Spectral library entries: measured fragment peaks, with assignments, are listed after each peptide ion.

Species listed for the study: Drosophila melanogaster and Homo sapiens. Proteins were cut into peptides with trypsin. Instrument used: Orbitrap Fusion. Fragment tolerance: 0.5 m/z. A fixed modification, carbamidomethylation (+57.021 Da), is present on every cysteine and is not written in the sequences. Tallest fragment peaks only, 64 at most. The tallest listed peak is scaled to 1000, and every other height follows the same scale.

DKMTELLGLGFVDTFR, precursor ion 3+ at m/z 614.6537
• 120.1  498 [immonium F]
• 129.1  69
• 143.1  151
• 171.0  85
• 175.1  124 [y1]
• 177.1  151
• 205.1  98
• 215.1  56
• 219.1  87
• 226.1  46 [b2-H2O]
• 227.2  43
• 228.2  56
• 305.2  50 [y2-NH3]
• 322.2  65 [y2]
• 344.1  60
• 362.1  42
• 375.1  56 [b3]
• 379.2  40
• 423.2  415 [y3]
• 424.2  119 [y3 isotope]
• 430.8  50
• 444.9  45 [b8++]
• 475.2  62
• 497.4  44
• 520.2  48 [y4-H2O]
• 521.2  57
• 538.2  611 [y4]
• 539.2  198 [y4 isotope]
• 540.1  41
• 570.3  40
• 587.2  50 [b5-H2O]
• 605.2  119 [b5]
• 606.2  49 [b5 isotope]
• 637.3  641 [y5]
• 638.3  248 [y5 isotope]
• 639.2  56
• 690.3  42 [a6]
• 700.3  87 [b6-H2O]
• 701.2  43
• 718.2  227 [b6]
• 719.2  97 [b6 isotope]
• 757.3  48
• 775.3  70
• 784.3  340 [y6]
• 785.3  161 [y6 isotope]
• 786.3  46
• 831.3  70 [b7]
• 832.3  63
• 841.3  1000 [y7]
• 842.3  557 [y7 isotope]
• 843.3  156
• 870.3  92 [b8-H2O]
• 871.3  57 [b8-H2O isotope]
• 888.3  383 [b8]
• 889.3  187 [b8 isotope]
• 890.3  65
• 954.4  73 [y8]
• 955.4  48 [y8 isotope]
• 1001.4  43 [b9]
• 1011.4  284 [y9]
• 1012.4  178 [y9 isotope]
• 1013.4  53
• 1058.5  71 [b10]
• 1059.4  75
Estimated confidence: 99%

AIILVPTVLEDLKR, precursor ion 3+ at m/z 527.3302
• 120.1  50
• 129.0  47
• 130.0  35
• 136.0  64
• 147.0  31
• 157.1  442 [a2]
• 158.1  30
• 169.1  31
• 171.1  51
• 173.1  25
• 175.1  76 [y1]
• 181.1  51
• 184.4  24
• 185.1  315 [b2]
• 197.1  34
• 199.1  327
• 200.0  24
• 201.1  25
• 226.4  41
• 227.1  324
• 228.1  51
• 249.1  78
• 253.2  26
• 277.1  39
• 280.1  68 [b3-H2O]
• 281.1  33
• 298.2  161 [b3]
• 326.1  39
• 369.1  26
• 383.2  46 [a4]
• 411.2  70 [b4]
• 416.2  43 [y3]
• 417.3  24
• 436.7  73 [y7++]
• 487.2  57 [y8++]
• 488.2  26
• 492.3  30 [b5-H2O]
• 506.2  24
• 510.3  23 [b5]
• 518.4  30
• 531.3  48 [y4]
• 535.8  1000 [y9++]
• 536.8  122
• 576.3  38
• 577.3  39
• 585.2  210 [y10++]
• 586.0  33
• 641.9  43 [y11++]
• 660.2  133 [y5]
• 661.3  36 [y5 isotope]
• 676.2  33
• 698.3  39 [y12++]
• 773.4  193 [y6]
• 774.3  48 [y6 isotope]
• 777.3  89
• 778.3  33
• 872.4  142 [y7]
• 873.4  58 [y7 isotope]
• 973.4  136 [y8]
• 974.4  57 [y8 isotope]
• 1070.5  371 [y9]
• 1071.5  139 [y9 isotope]
• 1072.5  35
• 1169.6  29 [y10]
Estimated confidence: 99%